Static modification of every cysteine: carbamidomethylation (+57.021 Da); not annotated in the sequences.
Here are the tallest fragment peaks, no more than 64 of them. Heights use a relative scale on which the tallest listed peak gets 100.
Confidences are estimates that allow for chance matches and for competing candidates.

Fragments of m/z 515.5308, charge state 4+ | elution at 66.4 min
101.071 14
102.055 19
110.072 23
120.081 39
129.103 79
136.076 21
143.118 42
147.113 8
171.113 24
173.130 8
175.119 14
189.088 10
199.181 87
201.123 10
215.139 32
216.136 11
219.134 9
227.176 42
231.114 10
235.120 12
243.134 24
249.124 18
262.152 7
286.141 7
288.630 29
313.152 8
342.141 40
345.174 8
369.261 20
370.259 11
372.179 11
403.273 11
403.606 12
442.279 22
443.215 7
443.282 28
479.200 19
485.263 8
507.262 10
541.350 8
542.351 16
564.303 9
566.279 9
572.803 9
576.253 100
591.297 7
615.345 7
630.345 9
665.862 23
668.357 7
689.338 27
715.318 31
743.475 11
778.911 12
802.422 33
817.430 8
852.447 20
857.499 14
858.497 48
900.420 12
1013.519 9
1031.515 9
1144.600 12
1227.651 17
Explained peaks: y3 +HAD 342.141 | y4 +H 479.200 | y5 +P 576.253 | y5++ 288.630 | y6 +L 689.338 | y6++ 345.174 | y7 +L 802.422 | y11 1227.651 | y14++ +NSK 778.911 | y15++ +F 852.447 | b2 +IL 227.176 | b10 1144.600 | b10++ 572.803 | a2 199.181 | int TL 215.139 | int SK 216.136 | int PH 235.120 | int LE 243.134 | int PNT 313.152 | int PHH 372.179 | int PHHA 443.215 | int LPHH 485.263 | Imm-E 102.055 | Imm-H 110.072 | Imm-F 120.081
Candidate sequences:
#1 ILEFNSKPNTLLLPHHAD: secure, 99%
Mods: none
Molecular formula: C94H147N25O27
Precursor mass error: +2.1 ppm
Explained intensity: 51%
Bond coverage: 10 of 17
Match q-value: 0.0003
Observed mass: 2058.094 Da
Termini: one end was not made by the enzyme
Order not fixed by the main ion series: N5-K7, P8-T10, H16-D18

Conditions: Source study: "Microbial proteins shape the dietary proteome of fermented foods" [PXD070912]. Sample details: material: tempeh; extract: SDS lysate, S-Trap tryptic peptides. Cleaved with trypsin. Recorded with HCD fragmentation (instrument: Orbitrap Exploris 480).